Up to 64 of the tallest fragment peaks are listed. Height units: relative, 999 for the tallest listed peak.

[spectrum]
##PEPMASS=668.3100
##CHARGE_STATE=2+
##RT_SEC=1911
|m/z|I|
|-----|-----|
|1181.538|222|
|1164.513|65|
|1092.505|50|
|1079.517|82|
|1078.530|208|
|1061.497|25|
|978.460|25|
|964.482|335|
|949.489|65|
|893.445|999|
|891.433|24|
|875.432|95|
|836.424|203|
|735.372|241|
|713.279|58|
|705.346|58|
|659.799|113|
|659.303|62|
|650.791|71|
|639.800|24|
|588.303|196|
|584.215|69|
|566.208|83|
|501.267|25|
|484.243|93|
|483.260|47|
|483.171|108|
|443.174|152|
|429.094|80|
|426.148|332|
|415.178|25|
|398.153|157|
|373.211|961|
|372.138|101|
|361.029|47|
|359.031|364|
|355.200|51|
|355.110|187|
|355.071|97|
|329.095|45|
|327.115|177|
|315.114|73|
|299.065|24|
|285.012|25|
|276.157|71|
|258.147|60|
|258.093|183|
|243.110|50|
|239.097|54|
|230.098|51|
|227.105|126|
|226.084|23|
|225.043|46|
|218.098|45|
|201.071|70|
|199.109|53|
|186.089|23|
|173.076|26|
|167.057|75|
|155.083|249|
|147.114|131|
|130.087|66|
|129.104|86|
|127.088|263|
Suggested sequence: PC[+57.0215]NAGTFSQPEK
ID confidence: secure, 99%
Formula: C56H86N16O20S
Calculated mass: 1334.5925 Da
Error: +9.7 ppm
Bond coverage: 10 of 11
Source protein: Mitotic checkpoint protein BUB3 (BUB3, O43684)
Neutral mass: 1334.605 Da
Order not shown by the fragments: P1-C2
What each peak is: {"129.104": "y1-H2O", "130.087": "y1-NH3", "147.114": "y1", "186.089": "internal-NA", "199.109": "internal-PE-CO", "227.105": "internal-PE", "230.098": "a2", "243.110": "internal-NAG", "258.093": "b2", "258.147": "y2-H2O", "276.157": "y2", "355.110": "b3-NH3", "355.200": "y3-H2O", "372.138": "b3", "373.211": "y3", "415.178": "a4", "426.148": "b4-NH3", "443.174": "b4", "483.171": "b5-NH3", "483.260": "y4-H2O", "484.243": "y4-NH3", "501.267": "y4", "584.215": "b6-NH3", "588.303": "y5", "659.303": "prec-H2O(2+)", "659.799": "prec-NH3(2+)", "735.372": "y6", "836.424": "y7", "875.432": "y8-H2O", "893.445": "y8", "964.482": "y9", "1061.497": "y10-NH3", "1078.530": "y10"}

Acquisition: Species sampled: Homo sapiens. Fragmented using HCD.